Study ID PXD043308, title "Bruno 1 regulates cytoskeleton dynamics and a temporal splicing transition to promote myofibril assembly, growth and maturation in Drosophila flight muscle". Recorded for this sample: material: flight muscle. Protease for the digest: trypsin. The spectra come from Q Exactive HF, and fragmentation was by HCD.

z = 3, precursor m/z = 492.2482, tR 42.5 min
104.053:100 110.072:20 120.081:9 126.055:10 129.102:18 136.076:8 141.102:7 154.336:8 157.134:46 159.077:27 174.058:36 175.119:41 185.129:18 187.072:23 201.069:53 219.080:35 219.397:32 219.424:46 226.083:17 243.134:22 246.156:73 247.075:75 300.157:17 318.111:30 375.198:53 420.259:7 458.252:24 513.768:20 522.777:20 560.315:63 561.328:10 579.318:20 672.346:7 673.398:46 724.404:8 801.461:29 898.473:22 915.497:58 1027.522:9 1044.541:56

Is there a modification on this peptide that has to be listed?
Yes, the peptide bears carbamidomethylation on K9.

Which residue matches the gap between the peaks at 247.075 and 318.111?
gap=71.036; residue=alanine (A); residue mass=71.037

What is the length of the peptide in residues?
The peptide has 12 residues.

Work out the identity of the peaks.
ion	m/z
imm(M)	104.053
b2	247.075
y2	246.156
y4	560.315
y7	915.497
y8	1044.541
y3	375.198
y5	673.398
internal-AL-CO	157.134
y1	175.119
a2	219.080
b3	318.111
y6	801.461
internal-DA-CO	159.077
y7^2	458.252
internal-DA	187.072
internal-LE	243.134
y7-NH3	898.473
y9^2	579.318
y8^2	522.777
y8-H2O^2	513.768
internal-AL	185.129
internal-DAL	300.157
y8-NH3	1027.522
y11^2	672.346

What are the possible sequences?
MDALENQLK[+57.0215]EAR
Certainty: 90%